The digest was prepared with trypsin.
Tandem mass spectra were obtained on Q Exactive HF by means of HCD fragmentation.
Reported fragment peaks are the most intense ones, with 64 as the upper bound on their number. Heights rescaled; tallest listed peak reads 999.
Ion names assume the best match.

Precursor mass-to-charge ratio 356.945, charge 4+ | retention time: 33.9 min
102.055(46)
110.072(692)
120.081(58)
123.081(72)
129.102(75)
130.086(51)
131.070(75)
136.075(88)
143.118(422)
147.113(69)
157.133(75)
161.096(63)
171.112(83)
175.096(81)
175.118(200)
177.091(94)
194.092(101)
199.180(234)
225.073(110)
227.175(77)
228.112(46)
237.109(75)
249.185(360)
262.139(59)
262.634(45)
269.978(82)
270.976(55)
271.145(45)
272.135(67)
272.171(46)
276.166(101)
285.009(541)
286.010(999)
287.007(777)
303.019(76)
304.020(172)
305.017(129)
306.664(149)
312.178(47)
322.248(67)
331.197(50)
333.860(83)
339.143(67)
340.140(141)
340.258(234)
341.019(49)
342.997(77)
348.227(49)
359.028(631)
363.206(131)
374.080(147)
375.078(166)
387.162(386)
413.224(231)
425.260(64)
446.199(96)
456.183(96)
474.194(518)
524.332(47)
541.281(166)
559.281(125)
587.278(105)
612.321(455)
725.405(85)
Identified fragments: immonium H 110.072, y1 175.118, y4-H2O++ 262.139, y4-NH3++ 262.634, y4++ 271.145, b2 272.135, y2 276.166, y5++ 306.664, int. ILL 340.258, y6++ 363.206, b3 387.162, y3 413.224, a4 446.199, b4-H2O 456.183, b4 474.194, y4 541.281, a5 559.281, b5 587.278, y5 612.321, y6 725.405
Call: RDDSILLAQHTR
Certainty: confident, 99%
PTMs: none
Calculated monoisotopic mass: 1423.7532 Da
Backbone bonds with an ion: 10 of 11
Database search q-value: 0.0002
Precursor neutral mass: 1423.751 Da